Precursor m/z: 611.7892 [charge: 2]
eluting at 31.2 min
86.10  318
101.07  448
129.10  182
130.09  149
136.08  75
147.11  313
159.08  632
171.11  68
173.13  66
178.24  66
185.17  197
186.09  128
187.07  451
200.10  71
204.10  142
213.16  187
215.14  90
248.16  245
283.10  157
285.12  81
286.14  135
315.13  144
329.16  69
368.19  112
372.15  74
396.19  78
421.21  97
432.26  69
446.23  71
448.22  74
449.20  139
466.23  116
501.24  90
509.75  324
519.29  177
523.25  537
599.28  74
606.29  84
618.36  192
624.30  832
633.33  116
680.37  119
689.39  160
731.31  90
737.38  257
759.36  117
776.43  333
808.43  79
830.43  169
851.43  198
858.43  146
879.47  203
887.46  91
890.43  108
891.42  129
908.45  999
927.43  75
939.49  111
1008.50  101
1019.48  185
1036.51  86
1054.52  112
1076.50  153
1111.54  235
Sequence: DAQGNLTGW[Dioxidation]TK, probability 90%
Chemical formula: C51H79N15O20 | Share of listed intensity explained: 62% | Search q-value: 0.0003 | Measured neutral mass: 1221.564 Da | Order not fixed by the main ion series: D1-A2
Assigned peaks: 908.45 [y8], 624.30 [y5], 159.08 [a2], 523.25 [y4], 187.07 [b2], 101.07 [imm. Q], 509.75 [y9-18^2+], 86.10 [imm. L/I], 147.11 [y1], 737.38 [y6], 248.16 [y2], 851.43 [y7], 1019.48 [y9-17], 129.10 [y1-18], 130.09 [y1-17], 315.13 [b3], 449.20 [y3-17], 891.42 [y8-17], 186.09 [int. QG], 466.23 [y3], 890.43 [y8-18], 215.14 [int. LT], 1036.51 [y9], 606.29 [y5-18], 448.22 [y3-18], 599.28 [b6], 372.15 [b4], 200.10 [int. AQ]

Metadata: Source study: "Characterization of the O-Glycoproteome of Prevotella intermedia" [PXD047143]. The analysed material came from Prevotella intermedia ATCC 25611 = DSM 20706. Peptides were produced with trypsin as the protease. Instrument: Orbitrap Fusion Lumos.